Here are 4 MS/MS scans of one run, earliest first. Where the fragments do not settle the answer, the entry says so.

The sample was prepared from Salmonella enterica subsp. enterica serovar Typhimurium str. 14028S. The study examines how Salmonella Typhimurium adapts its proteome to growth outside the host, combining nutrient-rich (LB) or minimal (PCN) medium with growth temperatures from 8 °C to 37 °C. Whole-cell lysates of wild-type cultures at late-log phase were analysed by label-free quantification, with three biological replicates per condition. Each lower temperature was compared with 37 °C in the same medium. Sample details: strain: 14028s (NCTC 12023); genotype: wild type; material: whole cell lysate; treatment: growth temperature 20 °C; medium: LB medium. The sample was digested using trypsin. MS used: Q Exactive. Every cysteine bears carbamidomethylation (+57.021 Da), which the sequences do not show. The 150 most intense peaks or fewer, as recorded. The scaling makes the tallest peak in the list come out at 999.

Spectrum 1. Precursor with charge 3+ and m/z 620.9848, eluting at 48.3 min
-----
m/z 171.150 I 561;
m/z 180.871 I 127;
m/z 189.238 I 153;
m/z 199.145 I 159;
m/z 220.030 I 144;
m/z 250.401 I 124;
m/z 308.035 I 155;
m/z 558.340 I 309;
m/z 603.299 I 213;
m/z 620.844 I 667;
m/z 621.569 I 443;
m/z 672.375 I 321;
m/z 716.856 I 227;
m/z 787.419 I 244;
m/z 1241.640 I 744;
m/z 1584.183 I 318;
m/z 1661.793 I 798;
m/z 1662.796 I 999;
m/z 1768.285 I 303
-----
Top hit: VVTEGDTSSVVN(+0.98)NPTGRK
Conf.: favoured
Alternative assignments: VVTEGDTSSVVNN(+0.98)PTGRK - outside chance
The peaks do not settle the modification site.
Neutral mass: 1859.933 Da
Identified fragments (best match): 558.34 -> y5; 672.38 -> y6; 787.42 -> y7; 716.86 -> y14^2+; 1662.80 -> y16; 199.15 -> b2; 171.15 -> a2

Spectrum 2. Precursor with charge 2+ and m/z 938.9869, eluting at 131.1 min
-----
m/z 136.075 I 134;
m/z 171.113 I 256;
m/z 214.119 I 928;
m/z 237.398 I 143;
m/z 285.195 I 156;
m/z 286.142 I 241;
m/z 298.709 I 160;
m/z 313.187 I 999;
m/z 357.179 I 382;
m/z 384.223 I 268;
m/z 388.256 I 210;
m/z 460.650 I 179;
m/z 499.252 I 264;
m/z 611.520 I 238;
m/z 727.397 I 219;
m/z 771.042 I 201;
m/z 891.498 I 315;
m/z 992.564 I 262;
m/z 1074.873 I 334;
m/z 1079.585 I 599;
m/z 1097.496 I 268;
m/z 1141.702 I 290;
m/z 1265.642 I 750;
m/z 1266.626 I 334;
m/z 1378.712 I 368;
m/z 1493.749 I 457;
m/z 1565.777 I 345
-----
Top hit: (+43.01)-VAVADIDASTFDQIIQK
Conf.: probable
Matched intensity: 69%; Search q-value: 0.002; Neutral mass: 1875.959 Da
Identified fragments: 388.26 -> y3; 891.50 -> y7; 1079.59 -> y9; 1265.64 -> y11; 1378.71 -> y12; 1493.75 -> y13; 214.12 -> b2; 313.19 -> b3; 384.22 -> b4; 499.25 -> b5; 727.40 -> y6-17; 285.20 -> a3; 171.11 -> int(AV); 286.14 -> int(VAD); 357.18 -> int(DQI)

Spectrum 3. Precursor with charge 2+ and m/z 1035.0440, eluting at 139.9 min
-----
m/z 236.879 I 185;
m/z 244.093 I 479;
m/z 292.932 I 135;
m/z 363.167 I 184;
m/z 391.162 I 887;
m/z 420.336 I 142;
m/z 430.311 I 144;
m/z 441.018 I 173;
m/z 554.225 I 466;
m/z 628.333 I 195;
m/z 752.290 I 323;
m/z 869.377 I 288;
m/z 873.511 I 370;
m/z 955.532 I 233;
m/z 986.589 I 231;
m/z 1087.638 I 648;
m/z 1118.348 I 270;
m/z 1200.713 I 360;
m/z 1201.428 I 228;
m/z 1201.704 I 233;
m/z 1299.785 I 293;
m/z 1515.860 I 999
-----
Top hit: (+43.01)-AEFYSEVLTLVVDGKEVK
Conf.: uncertain
Neutral mass: 2068.073 Da
Identified fragments: 873.51 -> y8; 986.59 -> y9; 1087.64 -> y10; 1200.71 -> y11; 1299.79 -> y12; 1515.86 -> y14; 244.09 -> b2; 391.16 -> b3; 554.23 -> b4; 869.38 -> b7; 752.29 -> b6-18; 363.17 -> a3

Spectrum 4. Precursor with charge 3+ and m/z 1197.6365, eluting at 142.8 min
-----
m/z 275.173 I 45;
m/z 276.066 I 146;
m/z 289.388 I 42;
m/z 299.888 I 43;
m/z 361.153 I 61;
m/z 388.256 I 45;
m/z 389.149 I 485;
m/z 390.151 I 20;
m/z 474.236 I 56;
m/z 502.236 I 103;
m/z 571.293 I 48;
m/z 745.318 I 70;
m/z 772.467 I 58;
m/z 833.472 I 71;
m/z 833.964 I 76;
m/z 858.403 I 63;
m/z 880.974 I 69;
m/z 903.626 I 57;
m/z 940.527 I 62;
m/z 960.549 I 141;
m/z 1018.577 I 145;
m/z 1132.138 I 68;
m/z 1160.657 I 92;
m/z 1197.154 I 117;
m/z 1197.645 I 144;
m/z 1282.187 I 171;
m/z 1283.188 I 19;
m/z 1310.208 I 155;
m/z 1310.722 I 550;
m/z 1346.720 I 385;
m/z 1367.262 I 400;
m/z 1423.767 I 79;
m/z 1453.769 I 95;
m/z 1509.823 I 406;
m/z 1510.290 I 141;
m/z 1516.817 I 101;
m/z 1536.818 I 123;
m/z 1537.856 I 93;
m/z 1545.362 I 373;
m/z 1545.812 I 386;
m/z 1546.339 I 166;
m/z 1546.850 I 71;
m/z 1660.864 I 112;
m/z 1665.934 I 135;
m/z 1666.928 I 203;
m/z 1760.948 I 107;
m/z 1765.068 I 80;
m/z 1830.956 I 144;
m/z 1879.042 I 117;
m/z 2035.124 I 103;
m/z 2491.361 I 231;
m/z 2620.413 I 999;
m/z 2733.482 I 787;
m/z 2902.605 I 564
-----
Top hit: CDLIADGIIGAVEEVGVNVPVVVRLEGN(+0.98)NAELGAK
Conf.: outside chance
Alternative assignments: CDLIADGIIGAVEEVGVNVPVVVRLEGNN(+0.98)AELGAK - outside chance; CDLIADGIIGAVEEVGVN(+0.98)VPVVVRLEGNNAELGAK - outside chance
The peaks do not settle the modification site.
Neutral mass: 3589.888 Da
Identified fragments (best match): 275.17 -> y3; 388.26 -> y4; 1666.93 -> y16; 833.96 -> y16^2+; 940.53 -> y18^2+; 1018.58 -> y20^2+; 1282.19 -> y25^2+; 2620.41 -> y26; 1310.72 -> y26^2+; 2733.48 -> y27; 1367.26 -> y27^2+; 1423.77 -> y28^2+; 1509.82 -> y30^2+; 1545.36 -> y31^2+; 276.07 -> b2; 389.15 -> b3; 502.24 -> b4; 745.32 -> b7; 858.40 -> b8; 1453.77 -> y14-17; 1536.82 -> y31-17^2+; 361.15 -> a3; 390.15 -> b3 M+1